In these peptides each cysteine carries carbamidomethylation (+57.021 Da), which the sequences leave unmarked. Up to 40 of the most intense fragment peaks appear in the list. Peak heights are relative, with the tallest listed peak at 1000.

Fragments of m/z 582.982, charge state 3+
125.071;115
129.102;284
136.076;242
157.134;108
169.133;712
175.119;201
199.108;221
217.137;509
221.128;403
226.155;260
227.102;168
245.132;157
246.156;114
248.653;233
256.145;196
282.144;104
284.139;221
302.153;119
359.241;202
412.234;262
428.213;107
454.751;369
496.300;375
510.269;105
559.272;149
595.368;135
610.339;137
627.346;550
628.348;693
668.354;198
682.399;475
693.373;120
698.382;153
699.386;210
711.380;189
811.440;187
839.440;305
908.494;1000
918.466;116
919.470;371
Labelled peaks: 175.119 y1, 246.156 y2, 359.241 y3, 496.300 y4, 248.653 y4++, 595.368 y5, 682.399 y6, 811.440 y7, 908.494 y8, 454.751 y8++, 668.354 y12++, 226.155 b2, 412.234 b3, 610.339 b5, 711.380 b6, 839.440 b7, 510.269 y9-NH3++, 693.373 b6-H2O, 919.470 b8-NH3, 199.108 internal PT, 227.102 internal PE, 256.145 internal PW-CO, 284.139 internal PW, 428.213 internal PTTQ
Leading candidate: KPWPTTQPESVHLAR
ID confidence: 99%
Formula: C79H123N23O22; Theoretical neutral mass: 1745.9213 Da; Bonds covered: 12 of 14; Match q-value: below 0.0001; From protein: Isoleucine--tRNA ligase (ileS, Q1CZ22); Protein positions: 970-984; Taxon: Myxococcus xanthus

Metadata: Origin (species): Myxococcus xanthus DK 1622. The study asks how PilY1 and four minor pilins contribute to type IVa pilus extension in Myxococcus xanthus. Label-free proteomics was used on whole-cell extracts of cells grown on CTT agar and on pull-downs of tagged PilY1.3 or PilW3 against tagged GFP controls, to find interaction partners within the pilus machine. Sample conditions: strain: DK1622 derivative. Digestion: trypsin. What were the spectra measured on? Q Exactive.